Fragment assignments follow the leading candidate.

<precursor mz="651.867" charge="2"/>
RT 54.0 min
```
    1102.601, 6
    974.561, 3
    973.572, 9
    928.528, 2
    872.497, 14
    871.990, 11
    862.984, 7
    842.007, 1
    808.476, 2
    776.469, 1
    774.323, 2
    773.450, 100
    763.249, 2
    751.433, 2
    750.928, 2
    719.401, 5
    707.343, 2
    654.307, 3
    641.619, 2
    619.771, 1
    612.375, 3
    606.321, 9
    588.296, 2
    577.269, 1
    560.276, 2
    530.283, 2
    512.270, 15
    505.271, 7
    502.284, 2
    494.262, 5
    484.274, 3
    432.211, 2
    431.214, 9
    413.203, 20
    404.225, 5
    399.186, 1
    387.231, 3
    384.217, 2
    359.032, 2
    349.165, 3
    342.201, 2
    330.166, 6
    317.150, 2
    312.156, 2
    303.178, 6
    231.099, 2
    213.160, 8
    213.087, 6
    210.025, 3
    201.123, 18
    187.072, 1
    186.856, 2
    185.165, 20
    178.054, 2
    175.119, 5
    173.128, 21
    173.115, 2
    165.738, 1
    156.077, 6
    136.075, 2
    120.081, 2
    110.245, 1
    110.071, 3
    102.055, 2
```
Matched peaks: 175.119: y1 +R, 773.450: y7, 387.231: y7++, 973.572: y9 +TV, 1102.601: y10 +E, 201.123: b2 +SL, 330.166: b3 +E, 431.214: b4 +T, 530.283: b5 +V, 312.156: b3-H2O, 413.203: b4-H2O, 512.270: b5-H2O, 173.128: a2, 502.284: a5, 213.087: int ET-H2O, 231.099: int ET, 102.055: imm E
Suggested sequence: SLETVPTISSLR
Estimated confidence: 0.90
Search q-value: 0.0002
Organism: Synechocystis sp.

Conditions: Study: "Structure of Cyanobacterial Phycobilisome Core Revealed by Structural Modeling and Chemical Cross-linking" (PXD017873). The biological source of the sample is Synechocystis sp. PCC 6803 substr. GT-S. Sample details: treatment: BS3 chemical cross-linking. The digest was prepared with trypsin. Acquisition was done on Q Exactive HF.